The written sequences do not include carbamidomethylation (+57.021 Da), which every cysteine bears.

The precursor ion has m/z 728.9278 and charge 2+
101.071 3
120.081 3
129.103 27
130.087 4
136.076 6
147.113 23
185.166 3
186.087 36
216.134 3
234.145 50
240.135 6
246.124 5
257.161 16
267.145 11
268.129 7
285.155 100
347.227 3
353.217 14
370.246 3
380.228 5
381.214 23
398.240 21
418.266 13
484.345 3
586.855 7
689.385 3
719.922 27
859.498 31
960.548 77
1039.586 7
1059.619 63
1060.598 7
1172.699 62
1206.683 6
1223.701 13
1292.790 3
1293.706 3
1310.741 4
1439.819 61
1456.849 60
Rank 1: QGVIVTGIRDAISK
Confidence in the match: firm
Next best: none in contention
Chemical formula: C63H113N19O20
Calculated monoisotopic mass: 1455.8409 Da
Precursor mass error: +0.1 ppm
Cleavages seen: 10 of 13
From protein: Putative FeS cluster assembly protein sufD (sufD, A0A060HQN8)
Protein positions: 109-122
Species: Nitrososphaera viennensis
Observed mass: 1455.841 Da
Order taken from the database: Q1-G2, G7-I8, R9-D10
Peak annotations: 285.155 b3 | 960.548 y9 | 1059.619 y10 | 1172.699 y11 | 1456.849 prec | 234.145 y2 | 186.087 b2 | 859.498 y8 | 129.103 y1-18 | 719.922 prec-18(2+) | 147.113 y1 | 381.214 b4-17 | 398.240 b4 | 257.161 a3 | 418.266 y4 | 1223.701 b12 | 267.145 b3-18 | 268.129 b3-17 | 1039.586 b10 | 586.855 y11(2+) | 1206.683 b12-17 | 380.228 b4-18 | 130.087 y1-17 | 1310.741 b13 | 1293.706 b13-17 | 101.071 a1 | 347.227 y3 | 216.134 y2-18 | 370.246 a4 | 689.385 y6

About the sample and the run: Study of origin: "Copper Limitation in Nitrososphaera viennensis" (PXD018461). Organism of origin: Nitrososphaera viennensis EN76. Protease for the digest: trypsin. These spectra were measured on Q Exactive Plus. Fragment peaks have been charge-reduced to 1+ wherever their charge could be determined.